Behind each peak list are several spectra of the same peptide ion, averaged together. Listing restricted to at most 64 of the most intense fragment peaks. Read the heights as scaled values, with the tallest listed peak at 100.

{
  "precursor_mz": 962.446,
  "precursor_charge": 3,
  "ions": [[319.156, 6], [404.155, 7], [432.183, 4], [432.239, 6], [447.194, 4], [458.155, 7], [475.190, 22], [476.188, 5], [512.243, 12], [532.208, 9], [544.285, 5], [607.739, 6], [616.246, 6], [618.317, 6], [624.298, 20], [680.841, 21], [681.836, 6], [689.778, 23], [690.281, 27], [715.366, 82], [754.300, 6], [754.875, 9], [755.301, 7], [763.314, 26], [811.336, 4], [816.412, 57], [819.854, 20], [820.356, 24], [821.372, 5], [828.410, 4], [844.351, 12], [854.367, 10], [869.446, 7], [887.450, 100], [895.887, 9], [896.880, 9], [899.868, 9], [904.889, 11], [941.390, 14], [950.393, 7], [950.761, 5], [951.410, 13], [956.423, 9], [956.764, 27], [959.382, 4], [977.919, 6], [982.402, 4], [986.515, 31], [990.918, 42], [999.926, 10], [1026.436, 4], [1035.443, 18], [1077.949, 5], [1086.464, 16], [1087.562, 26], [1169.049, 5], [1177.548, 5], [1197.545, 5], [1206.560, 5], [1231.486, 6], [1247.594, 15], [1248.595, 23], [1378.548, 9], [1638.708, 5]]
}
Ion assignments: y3 (319.156), y4 (432.239), y5 (618.317), y6 (715.366), y7 (816.412), y8 (887.450), y9 (986.515), y10 (1087.562), y10++ (544.285), y11 (1247.594), y11++ (624.298), y12++ (680.841), y21++ (1177.548), b4 (404.155), b5 (475.190), b6 (532.208), b9 (844.351), b10 (959.382), b13 (1231.486), b14 (1378.548), b16 (1638.708), y8-H2O (869.446), y22-NH3++ (1197.545), a5 (447.194), p-H2O+++ (956.423), p-NH3+++ (956.764), internal C(+57.02)TVA (432.183), internal PWLD (512.243), b5 13C (476.188)
Rank 1: SMANAGPNTN(+0.98)GSQFFIC(+57.02)TVATPWLDGK (probable)
Modified residues: deamidation on N10 and carbamidomethylation on C17 | Formula: C126H189N33O41S2 | Calculated monoisotopic mass: 2884.3160 Da | Bond coverage: 17 of 26 | Protein match: Peptidyl-prolyl cis-trans isomerase (CYP, P21569) | Organism: Zea mays

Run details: Taxon: Zea mays. Frag. method: CID.